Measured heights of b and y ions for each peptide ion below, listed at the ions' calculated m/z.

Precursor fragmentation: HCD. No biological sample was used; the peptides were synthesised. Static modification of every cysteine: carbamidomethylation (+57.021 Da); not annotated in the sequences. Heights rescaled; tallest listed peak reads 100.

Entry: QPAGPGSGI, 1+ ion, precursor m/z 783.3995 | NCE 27
226.1186(4.0) (b2)
276.1554(3.0) (y3)
297.1557(6.0) (b3)
354.1772(4.0) (b4)
430.2296(100.0) (y5)
451.2299(5.0) (b5)
487.2511(72.0) (y6)
508.2514(3.0) (b6)
558.2882(29.0) (y7)
595.2834(10.0) (b7)
652.3049(7.0) (b8)
655.3409(18.0) (y8)

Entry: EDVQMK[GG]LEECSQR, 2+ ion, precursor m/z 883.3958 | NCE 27
175.1190(10.0) (y1)
245.0768(13.0) (b2)
303.1775(8.0) (y2)
344.1452(16.0) (b3)
390.2096(15.0) (y3)
472.2038(24.0) (b4)
550.2402(30.0) (y4)
603.2443(8.0) (b5)
647.7975(11.0) (y9++)
679.2828(38.0) (y5)
711.8268(16.0) (y10++)
761.3610(19.0) (y11++)
808.3254(73.0) (y6)
845.3822(12.0) (b6)
921.4095(100.0) (y7)
1163.5474(64.0) (y8)
1294.5879(59.0) (y9)
1422.6464(10.0) (y10)

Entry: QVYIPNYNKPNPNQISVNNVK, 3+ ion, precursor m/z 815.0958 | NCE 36
147.1128(15.0) (y1)
228.1343(100.0) (b2)
246.1812(13.0) (y2)
360.2242(12.0) (y3)
391.1976(87.0) (b3)
474.2671(29.0) (y4)
504.2816(4.0) (b4)
556.8066(4.0) (y10++)
573.3355(11.0) (y5)
660.3675(37.0) (y6)
662.3544(3.0) (y12++)
666.3408(1.0) (b11++)
726.4019(4.0) (y13++)
773.4516(14.0) (y7)
864.9550(2.0) (y15++)
901.5101(5.0) (y8)
921.9765(1.0) (y16++)
970.5029(10.0) (y17++)
1015.5531(4.0) (y9)
1112.6058(24.0) (y10)
1226.6488(3.0) (y11)
1323.7015(39.0) (y12)
1451.7965(3.0) (y13)
1565.8395(2.0) (y14)

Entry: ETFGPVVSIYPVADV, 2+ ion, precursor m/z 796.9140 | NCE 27
118.0863(11.0) (y1)
231.0975(3.0) (b2)
233.1132(34.0) (y2)
304.1503(17.0) (y3)
500.2715(100.0) (y5)
631.3086(13.0) (b6)
663.3348(43.0) (y6)
730.3770(22.0) (b7)
817.4091(5.0) (b8)
863.4509(9.0) (y8)
930.4931(11.0) (b9)
1093.5564(30.0) (b10)
1289.6776(5.0) (b12)

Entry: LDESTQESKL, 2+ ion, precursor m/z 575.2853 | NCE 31
132.1019(10.0) (y1)
229.1183(94.0) (b2)
260.1969(23.0) (y2)
347.2289(39.0) (y3)
358.1609(21.0) (b3)
476.2715(25.0) (y4)
604.3301(21.0) (y5)
705.3777(35.0) (y6)
792.4098(75.0) (y7)
803.3417(9.0) (b7)
921.4524(92.0) (y8)
1018.4688(13.0) (b9)
1036.4794(100.0) (y9)

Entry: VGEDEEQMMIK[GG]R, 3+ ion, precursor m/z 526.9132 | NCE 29
157.0972(16.0) (b2)
175.1190(25.0) (y1)
265.6741(3.0) (y3++)
286.1397(4.0) (b3)
331.1943(10.0) (y4++)
396.7146(6.0) (y5++)
401.1667(6.0) (b4)
417.2568(53.0) (y2)
460.7439(3.0) (y6++)
525.2651(2.0) (y7++)
530.2093(10.0) (b5)
530.3409(86.0) (y3)
647.2999(6.0) (y9++)
659.2519(9.0) (b6)
661.3814(100.0) (y4)
702.8103(2.0) (b11++)
711.8212(11.0) (y10++)
740.3320(25.0) (y11++)
787.3104(22.0) (b7)
792.4219(70.0) (y5)
918.3510(10.0) (b8)
920.4805(23.0) (y6)
1049.5231(10.0) (y7)
1178.5657(2.0) (y8)
1293.5925(2.0) (y9)

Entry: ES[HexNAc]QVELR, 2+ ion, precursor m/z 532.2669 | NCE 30
175.1190(66.0) (y1)
288.2030(77.0) (y2)
322.6899(6.0) (y5++)
417.2456(100.0) (y3)
516.3140(75.0) (y4)
644.3726(33.0) (y5)